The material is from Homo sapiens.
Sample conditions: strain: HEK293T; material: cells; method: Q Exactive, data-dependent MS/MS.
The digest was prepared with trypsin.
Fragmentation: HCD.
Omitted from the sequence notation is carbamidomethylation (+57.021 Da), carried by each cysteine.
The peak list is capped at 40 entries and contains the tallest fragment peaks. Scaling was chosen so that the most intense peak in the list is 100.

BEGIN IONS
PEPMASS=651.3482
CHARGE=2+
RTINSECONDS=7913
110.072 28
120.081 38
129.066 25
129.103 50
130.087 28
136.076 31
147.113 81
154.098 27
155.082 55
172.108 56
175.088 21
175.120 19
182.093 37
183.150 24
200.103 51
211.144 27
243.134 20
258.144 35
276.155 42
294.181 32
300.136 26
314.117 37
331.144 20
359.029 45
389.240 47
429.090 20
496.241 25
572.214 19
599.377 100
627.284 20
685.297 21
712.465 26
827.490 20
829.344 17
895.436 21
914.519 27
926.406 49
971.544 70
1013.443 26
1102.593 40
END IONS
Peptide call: QAMGSDLPIIEK (prob. 0.90)
Molecular formula: C56H96N14O19S | Monoisotopic mass: 1300.6697 Da | Share of listed intensity explained: 64% | Bonds covered: 9 of 11 | Source protein: Phosphatidylinositide phosphatase SAC2 (INPP5F, Q9Y2H2)
Labelled peaks: {"129.103": "y1-18", "130.087": "y1-17", "147.113": "y1", "172.108": "a2", "182.093": "b2-18", "183.150": "internal-LP-28", "200.103": "b2", "211.144": "internal-LP", "243.134": "internal-IE", "258.144": "y2-18", "276.155": "y2", "314.117": "b3-17", "331.144": "b3", "389.240": "y3", "572.214": "b6-18", "599.377": "y5", "685.297": "b7-18", "712.465": "y6", "827.490": "y7", "895.436": "b9-18", "914.519": "y8", "971.544": "y9", "1102.593": "y10"}